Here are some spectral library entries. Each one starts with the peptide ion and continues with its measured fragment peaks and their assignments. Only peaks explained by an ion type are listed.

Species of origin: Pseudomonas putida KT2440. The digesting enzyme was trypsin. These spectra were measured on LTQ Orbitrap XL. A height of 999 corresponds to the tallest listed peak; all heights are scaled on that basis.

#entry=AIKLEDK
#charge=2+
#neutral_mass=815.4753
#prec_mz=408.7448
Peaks
84.081   453 [imm. K-NH3]
86.097   452 [imm. L/I]
129.102   747 [y1-H2O]
130.087   50 [y1-NH3]
147.113   120 [y1]
157.133   999 [a2]
185.128   138 [b2]
262.140   186 [y2]
308.172   25 [y5-NH3++]
316.685   147 [y5++]
373.227   22 [y6++]
391.182   22 [y3]
504.266   296 [y4]
632.361   444 [y5]
//
ID confidence: 99%

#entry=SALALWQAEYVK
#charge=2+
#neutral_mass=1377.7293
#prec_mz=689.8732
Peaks
101.071   108 [imm. Q]
129.102   108 [y1-H2O]
131.081   167 [a2]
147.113   190 [y1]
159.076   451 [b2]
185.128   175 [internal-AL]
272.160   999 [b3]
325.185   205 [b4-H2O]
343.197   690 [b4]
409.244   54 [y3]
609.323   194 [y5]
737.381   207 [y6]
923.463   980 [y7]
1036.545   495 [y8]
//
ID confidence: 99%

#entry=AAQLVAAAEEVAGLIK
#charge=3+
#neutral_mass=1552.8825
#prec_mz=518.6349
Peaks
115.086   338 [a2]
143.081   408 [b2]
147.112   284 [y1]
201.087   235 [internal-AE]
242.149   280 [internal-QL]
260.196   265 [y2]
271.140   553 [b3]
313.186   118 [internal-AQL]
341.218   60 [internal-QLV]
384.222   277 [b4]
430.301   581 [y4]
483.292   226 [b5]
501.339   999 [y5]
554.328   345 [b6]
600.404   683 [y6]
625.368   233 [b7]
729.447   707 [y7]
840.481   55 [y8-H2O]
858.492   272 [y8]
929.524   59 [y9]
//
ID confidence: 99%